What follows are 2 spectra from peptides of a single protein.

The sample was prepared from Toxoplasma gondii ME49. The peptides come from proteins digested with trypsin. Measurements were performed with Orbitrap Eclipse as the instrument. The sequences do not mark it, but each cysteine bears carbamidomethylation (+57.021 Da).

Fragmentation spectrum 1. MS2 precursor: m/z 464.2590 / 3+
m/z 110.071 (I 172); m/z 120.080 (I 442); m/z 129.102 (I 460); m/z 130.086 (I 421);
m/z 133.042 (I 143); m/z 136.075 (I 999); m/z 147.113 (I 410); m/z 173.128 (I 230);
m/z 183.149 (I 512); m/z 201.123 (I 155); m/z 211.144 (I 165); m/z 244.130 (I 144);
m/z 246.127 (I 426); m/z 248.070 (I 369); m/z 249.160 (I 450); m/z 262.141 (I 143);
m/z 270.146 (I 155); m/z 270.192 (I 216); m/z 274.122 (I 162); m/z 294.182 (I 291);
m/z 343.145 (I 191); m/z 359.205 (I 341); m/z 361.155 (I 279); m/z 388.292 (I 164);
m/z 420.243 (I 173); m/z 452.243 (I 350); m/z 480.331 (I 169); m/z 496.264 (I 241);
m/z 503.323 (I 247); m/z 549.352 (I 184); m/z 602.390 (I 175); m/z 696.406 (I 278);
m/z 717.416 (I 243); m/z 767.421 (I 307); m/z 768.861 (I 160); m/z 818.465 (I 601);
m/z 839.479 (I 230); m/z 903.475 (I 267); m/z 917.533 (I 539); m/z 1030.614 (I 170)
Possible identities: {"LSCIVTDVDKLK": "99%"}
Fragment annotation: 147.113 (y1); 388.292 (y3); 503.323 (y4); 602.390 (y5); 717.416 (y6); 359.205 (y6(2+)); 818.465 (y7); 917.533 (y8); 1030.614 (y9); 201.123 (b2); 361.155 (b3); 129.102 (y1-18); 130.086 (y1-17); 343.145 (b3-18); 173.128 (a2); 133.042 (immonium C(cam))

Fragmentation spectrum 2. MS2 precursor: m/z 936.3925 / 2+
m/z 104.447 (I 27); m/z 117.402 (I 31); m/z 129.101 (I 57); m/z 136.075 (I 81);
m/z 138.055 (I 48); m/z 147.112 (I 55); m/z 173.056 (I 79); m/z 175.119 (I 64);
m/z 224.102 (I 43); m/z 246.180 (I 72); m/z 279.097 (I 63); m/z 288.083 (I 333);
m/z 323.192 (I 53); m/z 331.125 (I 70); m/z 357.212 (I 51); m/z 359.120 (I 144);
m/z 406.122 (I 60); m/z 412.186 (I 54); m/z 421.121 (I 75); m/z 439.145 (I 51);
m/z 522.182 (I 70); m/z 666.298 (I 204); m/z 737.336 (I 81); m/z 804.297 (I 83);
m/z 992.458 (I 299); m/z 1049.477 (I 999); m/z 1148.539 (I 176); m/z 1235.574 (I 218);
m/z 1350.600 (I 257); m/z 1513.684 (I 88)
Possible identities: {"GDDAYDSVGGPTACMEVK": "99%"}
Fragment annotation: 147.112 (y1); 246.180 (y2); 666.298 (y5); 737.336 (y6); 992.458 (y9); 1049.477 (y10); 1148.539 (y11); 1235.574 (y12); 1350.600 (y13); 1513.684 (y14); 173.056 (b2); 288.083 (b3); 359.120 (b4); 522.182 (b5); 129.101 (y1-18); 357.212 (y3-18); 331.125 (a4); 279.097 (internal YD); 421.121 (internal CME); 136.075 (immonium Y)

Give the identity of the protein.
AMP-binding enzyme domain-containing protein (TGME49_310150, A0A125YU48).

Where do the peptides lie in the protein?
LSCIVTDVDKLK (292-303), GDDAYDSVGGPTACMEVK (585-602).

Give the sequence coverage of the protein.
Sequence coverage is 3% (30 of 866 residues).